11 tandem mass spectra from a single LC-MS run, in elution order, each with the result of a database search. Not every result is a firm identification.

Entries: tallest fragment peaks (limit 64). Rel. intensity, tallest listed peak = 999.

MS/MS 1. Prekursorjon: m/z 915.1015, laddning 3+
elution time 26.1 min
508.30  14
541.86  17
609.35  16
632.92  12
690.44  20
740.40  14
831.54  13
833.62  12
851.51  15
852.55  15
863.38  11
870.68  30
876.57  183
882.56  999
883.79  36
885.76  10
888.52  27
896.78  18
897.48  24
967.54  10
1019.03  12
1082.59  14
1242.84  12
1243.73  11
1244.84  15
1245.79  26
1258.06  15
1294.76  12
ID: (+304.21)-K(+304.21)DDDS(+79.97)DDESQSSHTGK(+304.21)
Estimated confidence: 95%
Bond coverage: 1 of 15; Order taken from the database: K1-D6, D7-K16
Explained peaks:
ion	m/z
y10 2+	690.44
precursor-H3PO4 3+	882.56
y14-H3PO4 2+	897.48

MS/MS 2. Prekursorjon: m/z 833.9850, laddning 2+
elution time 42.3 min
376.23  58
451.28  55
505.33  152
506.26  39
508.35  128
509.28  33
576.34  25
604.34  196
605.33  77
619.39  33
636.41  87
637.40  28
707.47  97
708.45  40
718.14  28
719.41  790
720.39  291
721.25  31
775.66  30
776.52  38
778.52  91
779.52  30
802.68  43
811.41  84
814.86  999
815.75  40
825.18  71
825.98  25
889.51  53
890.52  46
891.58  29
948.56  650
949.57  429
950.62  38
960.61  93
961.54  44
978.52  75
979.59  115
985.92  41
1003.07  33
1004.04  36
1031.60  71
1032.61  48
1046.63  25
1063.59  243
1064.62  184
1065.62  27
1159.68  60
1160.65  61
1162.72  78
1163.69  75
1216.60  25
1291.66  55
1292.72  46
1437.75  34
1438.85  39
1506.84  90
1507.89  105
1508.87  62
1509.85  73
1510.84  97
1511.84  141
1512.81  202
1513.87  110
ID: (+304.21)-AEVN(+0.98)GLAAQGK(+304.21)
Estimated confidence: 99%
Bond coverage: 10 of 10; Order taken from the database: none
Explained peaks:
ion	m/z
b1	376.23
y1	451.28
b2	505.33
b2 iso1	506.26
y2	508.35
y2 iso1	509.28
a3	576.34
b3	604.34
b3 iso1	605.33
y3-NH3	619.39
y3	636.41
y3 iso1	637.40
y4	707.47
y4 iso1	708.45
b4	719.41
b4 iso1	720.39
b5	776.52
y5	778.52
y5 iso1	779.52
precursor-H2O 2+	825.18
b6	889.51
y7	948.56
y7 iso1	949.57
b7	960.61
b7 iso1	961.54
b8	1031.60
b8 iso1	1032.61
y8-NH3	1046.63
y8	1063.59
y8 iso1	1064.62
b9	1159.68
y9	1162.72
b10	1216.60
y10	1291.66
y10 iso1	1292.72

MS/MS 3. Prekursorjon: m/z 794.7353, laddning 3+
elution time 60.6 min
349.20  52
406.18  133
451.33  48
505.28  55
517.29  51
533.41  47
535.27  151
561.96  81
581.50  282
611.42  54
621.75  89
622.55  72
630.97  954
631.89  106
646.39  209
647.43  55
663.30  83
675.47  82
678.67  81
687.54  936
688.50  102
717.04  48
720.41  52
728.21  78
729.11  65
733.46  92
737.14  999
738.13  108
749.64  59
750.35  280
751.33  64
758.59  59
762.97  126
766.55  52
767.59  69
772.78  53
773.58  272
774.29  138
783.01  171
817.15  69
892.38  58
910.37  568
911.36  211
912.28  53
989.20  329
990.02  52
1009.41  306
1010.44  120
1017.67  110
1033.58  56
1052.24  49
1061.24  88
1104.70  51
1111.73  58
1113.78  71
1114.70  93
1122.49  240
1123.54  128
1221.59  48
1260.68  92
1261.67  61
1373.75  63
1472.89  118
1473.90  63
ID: (+304.21)-DILSN(+0.98)GQQVLVC(+57.02)SQEGSSR
Estimated confidence: 90%
Bond coverage: 15 of 18; Order taken from the database: D1-I2, N5-Q7
Explained peaks:
ion	m/z
y3	349.20
y4	406.18
b2	533.41
y5	535.27
y10 2+	561.96
b8 2+	581.50
y11 2+	611.42
b9-H2O 2+	621.75
b9 2+	630.97
b3	646.39
b3 iso1	647.43
y6	663.30
y12 2+	675.47
b10 2+	687.54
b4	733.46
b11 2+	737.14
y7	750.35
y7 iso1	751.33
y8-H2O	892.38
y8	910.37
y8 iso1	911.36
b15 2+	989.20
y9	1009.41
y9 iso1	1010.44
b16 2+	1017.67
b7	1033.58
b17 2+	1061.24
b18 2+	1104.70
y10	1122.49
y10 iso1	1123.54
y11	1221.59
b9	1260.68
b9 iso1	1261.67
b10	1373.75
b11	1472.89
b11 iso1	1473.90

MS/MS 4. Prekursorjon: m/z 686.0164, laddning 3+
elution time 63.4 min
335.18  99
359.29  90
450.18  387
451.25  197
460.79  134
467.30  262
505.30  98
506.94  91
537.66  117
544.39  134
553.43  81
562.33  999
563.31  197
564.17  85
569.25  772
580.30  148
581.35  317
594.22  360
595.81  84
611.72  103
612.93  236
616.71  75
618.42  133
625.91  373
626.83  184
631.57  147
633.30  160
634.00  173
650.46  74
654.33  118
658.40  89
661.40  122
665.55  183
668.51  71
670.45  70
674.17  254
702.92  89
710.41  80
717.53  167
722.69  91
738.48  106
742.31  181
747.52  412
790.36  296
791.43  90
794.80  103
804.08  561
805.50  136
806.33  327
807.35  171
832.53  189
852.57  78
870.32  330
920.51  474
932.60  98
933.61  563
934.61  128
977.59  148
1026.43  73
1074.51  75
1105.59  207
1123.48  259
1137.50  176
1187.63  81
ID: (+304.21)-LTVVDTPGYGDAIN(+0.98)C(+57.02)R
Estimated confidence: 98%
Bond coverage: 11 of 15; Order taken from the database: L1-V3, D11-A12, C15-R16
Explained peaks:
ion	m/z
y2	335.18
y3	450.18
b8 2+	544.39
y10-H2O 2+	553.43
y10 2+	562.33
y4	563.31
y4 iso1	564.17
y11 2+	612.93
b3	618.42
b9 2+	625.91
b10 2+	654.33
y12-H2O 2+	661.40
y12 2+	670.45
b11-H2O 2+	702.92
b4	717.53
b12-H2O 2+	738.48
b12 2+	747.52
b13 2+	804.08
y7	806.33
y7 iso1	807.35
b5	832.53
b14-H2O 2+	852.57
b15-H2O 2+	932.60
b6	933.61
b6 iso1	934.61
y9	1026.43
y10	1123.48

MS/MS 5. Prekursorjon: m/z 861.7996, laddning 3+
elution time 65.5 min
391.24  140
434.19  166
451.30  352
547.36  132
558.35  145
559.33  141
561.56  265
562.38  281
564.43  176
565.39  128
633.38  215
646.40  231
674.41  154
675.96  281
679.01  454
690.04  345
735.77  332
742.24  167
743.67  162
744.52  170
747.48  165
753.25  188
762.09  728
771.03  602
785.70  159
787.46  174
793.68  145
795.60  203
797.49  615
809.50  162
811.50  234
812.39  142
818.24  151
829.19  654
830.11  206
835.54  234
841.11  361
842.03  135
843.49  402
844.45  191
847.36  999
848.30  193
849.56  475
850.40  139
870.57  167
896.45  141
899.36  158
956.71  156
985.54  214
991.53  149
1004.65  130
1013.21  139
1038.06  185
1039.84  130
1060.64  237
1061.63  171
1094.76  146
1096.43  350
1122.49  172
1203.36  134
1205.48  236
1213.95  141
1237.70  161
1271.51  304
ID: (+304.21)-RIVITGDGDIDHDQALAQAIR at M+2
Estimated confidence: 50%
Not ruled out: (+304.21)-RIVITGDGDIDHDQ(+0.98)ALAQAIR at M+1 10%
The 1 Da shift has two readings: isotope or deamidation.
Explained peaks, assuming the first:
ion	m/z
y12 3+	451.30
y5	558.35
y12 2+	675.96
y14 2+	762.09
y8	870.57
y9	985.54
y19 2+	1004.65
y10	1122.49
y11	1237.70

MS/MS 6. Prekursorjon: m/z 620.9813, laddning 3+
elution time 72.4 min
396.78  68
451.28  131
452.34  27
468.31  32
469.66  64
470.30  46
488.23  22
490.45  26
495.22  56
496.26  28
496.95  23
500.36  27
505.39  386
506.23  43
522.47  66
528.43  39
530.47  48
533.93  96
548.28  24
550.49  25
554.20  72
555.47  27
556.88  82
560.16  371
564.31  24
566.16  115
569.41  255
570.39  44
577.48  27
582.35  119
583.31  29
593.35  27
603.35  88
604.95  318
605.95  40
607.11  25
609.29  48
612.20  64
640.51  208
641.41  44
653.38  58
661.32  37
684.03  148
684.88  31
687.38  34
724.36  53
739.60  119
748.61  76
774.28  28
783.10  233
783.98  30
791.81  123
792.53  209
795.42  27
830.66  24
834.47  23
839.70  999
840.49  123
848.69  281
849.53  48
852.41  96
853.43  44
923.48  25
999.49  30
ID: (+304.21)-YTPSGQAGAAASESLF
Estimated confidence: 90%
Bond coverage: 10 of 15; Cleavage: one end was not made by the enzyme; Order taken from the database: T2-Q6, E13-S14
Explained peaks:
ion	m/z
b1	468.31
y4	495.22
b7 2+	505.39
b8 2+	533.93
b9-H2O 2+	560.16
b2 or b9 2+	569.41
y5	582.35
y5 iso1	583.31
b10 2+	604.95
b11 2+	640.51
y6	653.38
b12 2+	684.03
y7	724.36
b13-H2O 2+	739.60
b14-H2O 2+	783.10
b14 2+	791.81
y8	795.42
b15-H2O 2+	839.70
b15 2+	848.69
y9	852.41
y9 iso1	853.43
y10	923.48

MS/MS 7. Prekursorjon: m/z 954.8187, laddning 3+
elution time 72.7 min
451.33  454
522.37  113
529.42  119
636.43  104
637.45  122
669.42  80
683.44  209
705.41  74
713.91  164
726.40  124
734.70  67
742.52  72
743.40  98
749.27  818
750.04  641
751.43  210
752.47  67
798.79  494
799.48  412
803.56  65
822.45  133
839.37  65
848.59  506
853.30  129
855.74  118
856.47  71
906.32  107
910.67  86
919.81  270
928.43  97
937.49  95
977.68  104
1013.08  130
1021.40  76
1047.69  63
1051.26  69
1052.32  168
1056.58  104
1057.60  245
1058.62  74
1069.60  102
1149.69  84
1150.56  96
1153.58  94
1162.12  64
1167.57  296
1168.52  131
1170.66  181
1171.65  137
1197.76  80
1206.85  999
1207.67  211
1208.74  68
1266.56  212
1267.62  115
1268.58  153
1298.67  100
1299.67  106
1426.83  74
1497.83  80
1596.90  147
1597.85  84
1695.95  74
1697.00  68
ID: (+304.21)-QFYDQALQQAVVDDDAN(+0.98)NAK(+304.21)
Estimated confidence: 55%
Not ruled out: (+304.21)-QFYDQALQQAVVDDDANN(+0.98)AK(+304.21) 45%
Localization is not certain.
Explained peaks, assuming the first:
ion	m/z
y1	451.33
y2	522.37
b6 2+	529.42
y3	636.43
y10 2+	683.44
b9 2+	713.91
b3-NH3	726.40
b3	743.40
b10 2+	749.27
y4	751.43
y4 iso1	752.47
b11 2+	798.79
y5	822.45
b12-H2O 2+	839.37
b12 2+	848.59
b13 2+	906.32
y6	937.49
b16-H2O 2+	1047.69
b16 2+	1056.58
b6	1057.60
b6 iso1	1058.62
y8-NH3	1150.56
b7-NH3	1153.58
b18-H2O 2+	1162.12
y8	1167.57
y8 iso1	1168.52
b7	1170.66
b7 iso1	1171.65
b19-H2O 2+	1197.76
b19 2+	1206.85
y9	1266.56
y9 iso1	1267.62
b8	1298.67
b9	1426.83
b10	1497.83
b11	1596.90
b11 iso1	1597.85
b12	1695.95
b12 iso1	1697.00

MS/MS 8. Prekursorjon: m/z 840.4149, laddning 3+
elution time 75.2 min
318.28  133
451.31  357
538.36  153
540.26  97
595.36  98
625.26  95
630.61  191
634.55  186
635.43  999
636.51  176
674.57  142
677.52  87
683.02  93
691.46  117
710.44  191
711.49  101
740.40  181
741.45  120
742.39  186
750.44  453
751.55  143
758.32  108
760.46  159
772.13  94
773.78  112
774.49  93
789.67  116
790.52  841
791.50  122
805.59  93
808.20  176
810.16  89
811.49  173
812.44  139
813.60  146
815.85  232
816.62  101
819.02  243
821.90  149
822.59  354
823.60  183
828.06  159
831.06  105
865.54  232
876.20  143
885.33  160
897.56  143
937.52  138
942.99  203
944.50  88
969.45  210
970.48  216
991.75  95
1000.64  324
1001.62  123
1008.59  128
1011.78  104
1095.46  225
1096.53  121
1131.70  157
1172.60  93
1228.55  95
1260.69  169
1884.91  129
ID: (+304.21)-EAN(+0.98)GLPIMESN(+0.98)C(+57.02)FDPSK(+304.21)
Estimated confidence: 95%
Bond coverage: 11 of 16; Order taken from the database: E1-G4, P6-I7, N11-C12
Explained peaks:
ion	m/z
y3 2+	318.28
y1	451.31
y2	538.36
y3	635.43
y3 iso1	636.51
b10 2+	674.57
b4	677.52
y4	750.44
y4 iso1	751.55
y10 2+	760.46
b5	790.52
b5 iso1	791.50
y12 2+	865.54
b13 2+	885.33
y5	897.56
b14 2+	942.99
b15 2+	991.75
b7	1000.64
b7 iso1	1001.62
b8	1131.70
y7	1172.60
b9	1260.69
b14	1884.91

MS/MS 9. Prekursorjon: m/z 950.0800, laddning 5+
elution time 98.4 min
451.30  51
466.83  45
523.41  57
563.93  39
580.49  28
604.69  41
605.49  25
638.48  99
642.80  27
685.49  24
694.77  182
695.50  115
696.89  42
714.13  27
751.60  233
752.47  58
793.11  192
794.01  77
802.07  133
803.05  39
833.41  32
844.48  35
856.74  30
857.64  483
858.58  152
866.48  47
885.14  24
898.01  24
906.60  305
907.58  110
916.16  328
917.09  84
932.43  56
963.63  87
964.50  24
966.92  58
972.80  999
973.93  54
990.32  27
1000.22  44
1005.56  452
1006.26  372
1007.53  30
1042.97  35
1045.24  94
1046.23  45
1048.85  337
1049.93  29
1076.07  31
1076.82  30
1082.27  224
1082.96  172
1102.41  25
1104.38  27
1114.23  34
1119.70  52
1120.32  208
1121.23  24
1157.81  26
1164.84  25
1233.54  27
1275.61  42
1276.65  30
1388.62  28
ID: (+304.21)-DGELNVLDDILTEVPEQDDELYNPESEQDK(+304.21)NEK(+304.21) at M+1
Estimated confidence: 98%
Bond coverage: 13 of 32; Order taken from the database: D1-N5, L7-D9, P15-L21, P24-N31
Explained peaks:
ion	m/z
y1	451.30
y2	580.49
b9 2+	638.48
b10 2+ or y3	694.77
b11 2+	751.60
b12 2+	802.07
b5	833.41
y10 2+	906.60
b14 2+	916.16
b6	932.43
y11 2+	963.63
y19 3+	972.80
y20 3+	1005.56
y12 2+	1045.24
y21 3+	1048.85
y22 3+	1082.27
y23 3+	1120.32
b9	1275.61
b9 iso1	1276.65
b10	1388.62

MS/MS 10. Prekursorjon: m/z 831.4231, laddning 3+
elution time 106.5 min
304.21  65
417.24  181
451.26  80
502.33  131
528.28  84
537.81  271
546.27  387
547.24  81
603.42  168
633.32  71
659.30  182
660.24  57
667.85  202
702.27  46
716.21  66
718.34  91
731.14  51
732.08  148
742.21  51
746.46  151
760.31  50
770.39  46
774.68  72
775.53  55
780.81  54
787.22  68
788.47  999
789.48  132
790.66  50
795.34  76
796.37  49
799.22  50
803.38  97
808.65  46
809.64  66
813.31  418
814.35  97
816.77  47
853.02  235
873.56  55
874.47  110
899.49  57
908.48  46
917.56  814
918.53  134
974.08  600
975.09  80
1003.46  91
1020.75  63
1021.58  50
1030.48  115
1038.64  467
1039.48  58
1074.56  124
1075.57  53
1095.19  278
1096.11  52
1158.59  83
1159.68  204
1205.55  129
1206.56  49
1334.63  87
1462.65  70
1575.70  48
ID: (+304.21)-EQALQEAMEQLEQ(+0.98)LELER
Estimated confidence: 95%
Bond coverage: 15 of 17; Order taken from the database: E1-A3
Explained peaks:
ion	m/z
y2	304.21
y3	417.24
b6 2+	502.33
y4-H2O	528.28
b7 2+	537.81
y4	546.27
y4 iso1	547.24
b8 2+	603.42
b3	633.32
y5	659.30
y5 iso1	660.24
b9 2+	667.85
a4	718.34
b10 2+	732.08
b4	746.46
y6-H2O	770.39
y6 or b11 2+	788.47
b12 2+	853.02
b5	874.47
y7-H2O	899.49
b13-H2O 2+	908.48
b13 2+ or y7	917.56
b14 2+	974.08
b6	1003.46
y8	1030.48
b15 2+	1038.64
b7	1074.56
b7 iso1	1075.57
b16 2+	1095.19
y9	1158.59
b17 2+	1159.68
b8	1205.55
b8 iso1	1206.56
b9	1334.63
b10	1462.65
b11	1575.70

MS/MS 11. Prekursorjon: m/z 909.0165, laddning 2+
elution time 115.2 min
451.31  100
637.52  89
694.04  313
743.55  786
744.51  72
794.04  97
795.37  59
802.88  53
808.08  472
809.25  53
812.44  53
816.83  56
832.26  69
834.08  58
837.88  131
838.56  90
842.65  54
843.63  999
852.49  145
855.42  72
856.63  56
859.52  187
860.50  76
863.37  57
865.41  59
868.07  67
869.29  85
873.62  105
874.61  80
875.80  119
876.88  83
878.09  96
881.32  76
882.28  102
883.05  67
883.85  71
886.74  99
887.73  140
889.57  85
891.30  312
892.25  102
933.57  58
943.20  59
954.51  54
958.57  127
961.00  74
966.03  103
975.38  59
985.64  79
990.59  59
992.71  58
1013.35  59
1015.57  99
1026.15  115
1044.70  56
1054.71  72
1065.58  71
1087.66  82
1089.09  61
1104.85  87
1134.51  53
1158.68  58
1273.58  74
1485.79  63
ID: (+304.21)-GLIDGVVEADLVEAL
Estimated confidence: 90%
Bond coverage: 4 of 14; Cleavage: one end was not made by the enzyme; Order taken from the database: G1-E8, L11-V12, E13-L15
Explained peaks:
ion	m/z
b6 or y8	859.52
y9 or b7	958.57
b8	1087.66
b9	1158.68
b10	1273.58
b12	1485.79

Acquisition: Sample: Homo sapiens. Recorded for this sample: material: retina (macular punch inferior to fovea); mixed in multiplex: post-mortem interval 12 h and 18 h, 7 donors; fraction: high pH fraction 21% acetonitrile. Digestion: trypsin. Instrument and fragmentation method: Orbitrap Eclipse, CID. The fragment scans are low resolution (about ±0.5 m/z).